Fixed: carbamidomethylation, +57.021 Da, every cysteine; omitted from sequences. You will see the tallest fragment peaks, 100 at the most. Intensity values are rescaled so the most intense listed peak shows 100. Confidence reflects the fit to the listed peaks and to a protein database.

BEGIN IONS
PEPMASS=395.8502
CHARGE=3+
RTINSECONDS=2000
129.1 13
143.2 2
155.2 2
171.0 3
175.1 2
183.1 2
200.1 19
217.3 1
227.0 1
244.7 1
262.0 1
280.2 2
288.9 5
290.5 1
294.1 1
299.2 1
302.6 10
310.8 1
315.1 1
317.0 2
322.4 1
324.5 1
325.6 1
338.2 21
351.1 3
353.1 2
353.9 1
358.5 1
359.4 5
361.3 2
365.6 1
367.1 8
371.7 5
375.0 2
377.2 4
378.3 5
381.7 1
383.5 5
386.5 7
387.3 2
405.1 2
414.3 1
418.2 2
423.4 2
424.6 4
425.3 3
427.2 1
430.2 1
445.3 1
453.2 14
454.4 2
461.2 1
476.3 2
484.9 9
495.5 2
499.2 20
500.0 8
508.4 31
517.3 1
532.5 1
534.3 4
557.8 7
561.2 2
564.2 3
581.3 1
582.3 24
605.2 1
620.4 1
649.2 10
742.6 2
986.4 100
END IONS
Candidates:
- AKPFCEDYR: 0.99
Elemental formula: C52H76N14O16S
Precursor mass error: +0.3 ppm
Backbone bonds with an ion: 6 of 8
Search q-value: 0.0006
Taxon: Nephila pilipes
Identified fragments: y7 986.4, y4 582.3, y2 338.2, b2 200.1, y3 453.2, b5(2+) 302.6, y7-H2O(2+) 484.9, b6(2+) 367.1, y8(2+) 557.8, y5(2+) 371.7, y4-H2O 564.2, b3-NH3 280.2, y3 13C 454.4

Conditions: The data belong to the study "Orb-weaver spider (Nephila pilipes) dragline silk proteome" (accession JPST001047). This one is from Nephila pilipes. Conditions of this sample: material: dragline silk. Proteins were digested with trypsin. Measured on LTQ Orbitrap. Fragment tolerance: 0.5 m/z.